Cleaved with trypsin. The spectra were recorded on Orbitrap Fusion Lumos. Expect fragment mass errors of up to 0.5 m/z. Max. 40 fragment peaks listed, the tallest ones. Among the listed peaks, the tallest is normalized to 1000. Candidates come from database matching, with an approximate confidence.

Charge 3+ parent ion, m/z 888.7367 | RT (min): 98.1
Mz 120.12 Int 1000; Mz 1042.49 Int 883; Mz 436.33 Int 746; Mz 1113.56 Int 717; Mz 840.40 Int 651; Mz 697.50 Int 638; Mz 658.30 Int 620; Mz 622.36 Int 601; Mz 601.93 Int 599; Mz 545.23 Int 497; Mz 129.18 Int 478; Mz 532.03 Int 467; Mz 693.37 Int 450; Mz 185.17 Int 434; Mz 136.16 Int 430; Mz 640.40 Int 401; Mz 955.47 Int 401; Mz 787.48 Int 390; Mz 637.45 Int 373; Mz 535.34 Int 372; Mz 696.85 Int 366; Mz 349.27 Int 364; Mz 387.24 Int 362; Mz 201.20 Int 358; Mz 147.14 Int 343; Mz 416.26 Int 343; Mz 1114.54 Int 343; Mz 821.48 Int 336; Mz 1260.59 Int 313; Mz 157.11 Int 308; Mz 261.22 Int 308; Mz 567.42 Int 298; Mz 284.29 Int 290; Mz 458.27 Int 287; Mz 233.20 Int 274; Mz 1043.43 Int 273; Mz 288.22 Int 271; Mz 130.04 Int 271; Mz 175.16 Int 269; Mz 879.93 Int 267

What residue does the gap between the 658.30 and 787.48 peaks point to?
With a residue mass of 129.04, glutamate (E) matches the gap of 129.18.

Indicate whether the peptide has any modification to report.
Yes, the following: oxidation on M9.

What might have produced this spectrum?
ASEQELEQM[+15.9949]ASALFASDFASVSSDK 99%

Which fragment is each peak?
147.14 y1 | 349.27 y3 | 175.16 y3^2 | 436.33 y4 | 535.34 y5 | 622.36 y6 | 693.37 y7 | 840.40 y8 | 955.47 y9 | 1042.49 y10 | 1113.56 y11 | 1260.59 y12 | 288.22 b3 | 416.26 b4 | 545.23 b5 | 658.30 b6 | 787.48 b7 | 458.27 b8^2 | 567.42 b10^2 | 129.18 y1-H2O | 637.45 b12-H2O^2 | 120.12 immonium F | 1043.43 y10 M+1 | 1114.54 y11 M+1

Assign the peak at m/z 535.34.
m/z 535.34 represents y5, namely the last 5 residues (VSSDK), charge 1+.

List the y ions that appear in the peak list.
y1, y3, y4, y5, y6, y7, y8, y9, y10, y11 and y12.